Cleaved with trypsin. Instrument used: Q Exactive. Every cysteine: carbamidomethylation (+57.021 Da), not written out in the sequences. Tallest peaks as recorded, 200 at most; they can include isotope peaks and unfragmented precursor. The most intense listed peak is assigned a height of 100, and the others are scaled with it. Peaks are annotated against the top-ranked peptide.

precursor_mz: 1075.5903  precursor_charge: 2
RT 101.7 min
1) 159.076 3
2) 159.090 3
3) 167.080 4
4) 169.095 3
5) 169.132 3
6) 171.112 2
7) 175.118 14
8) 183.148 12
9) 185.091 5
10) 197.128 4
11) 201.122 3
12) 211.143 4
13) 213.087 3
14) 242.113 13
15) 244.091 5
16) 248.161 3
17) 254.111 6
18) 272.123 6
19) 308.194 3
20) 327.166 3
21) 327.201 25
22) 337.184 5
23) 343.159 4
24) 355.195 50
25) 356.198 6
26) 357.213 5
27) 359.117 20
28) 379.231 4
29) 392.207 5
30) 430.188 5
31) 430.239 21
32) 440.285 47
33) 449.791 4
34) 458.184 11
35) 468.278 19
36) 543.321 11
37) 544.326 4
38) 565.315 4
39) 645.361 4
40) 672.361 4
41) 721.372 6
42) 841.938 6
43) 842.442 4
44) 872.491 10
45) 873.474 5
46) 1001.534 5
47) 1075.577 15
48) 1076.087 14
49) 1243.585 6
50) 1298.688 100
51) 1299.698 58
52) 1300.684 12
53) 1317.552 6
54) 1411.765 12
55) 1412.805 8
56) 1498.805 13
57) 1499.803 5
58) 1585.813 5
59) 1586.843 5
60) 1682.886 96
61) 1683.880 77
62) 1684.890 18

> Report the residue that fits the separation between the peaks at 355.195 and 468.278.
The step is 113.083; leucine or isoleucine (L/I) has residue mass 113.084 and matches it.

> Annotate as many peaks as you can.
y1	175.118
y4	430.239
y5	543.321
y6	672.361
y8	872.491
y9	1001.534
y12	1298.688
y13	1411.765
y14	1498.805
y15	1585.813
y16	1682.886
y16++	841.938
b2	211.143
b4	355.195
b5	468.278
b4-H2O	337.184
b8-H2O	721.372
a2	183.148
a4	327.201
a5	440.285
precursor++	1075.577
internal TG	159.076
internal PS-H2O	167.080
internal GL	171.112
internal PS	185.091
internal SL	201.122
internal PSG	242.113
internal PSS-H2O	254.111
internal PSS	272.123
b4 M+1	356.198
y5 M+1	544.326
y16++ M+1	842.442
precursor++ M+1	1076.087
y12 M+1	1299.698
y14 M+1	1499.803
y16 M+1	1683.880
y16 M+2	1684.890

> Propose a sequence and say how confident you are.
LPSGLPSSLPSLESIELPTGR
Match confidence: very high
Also possible: -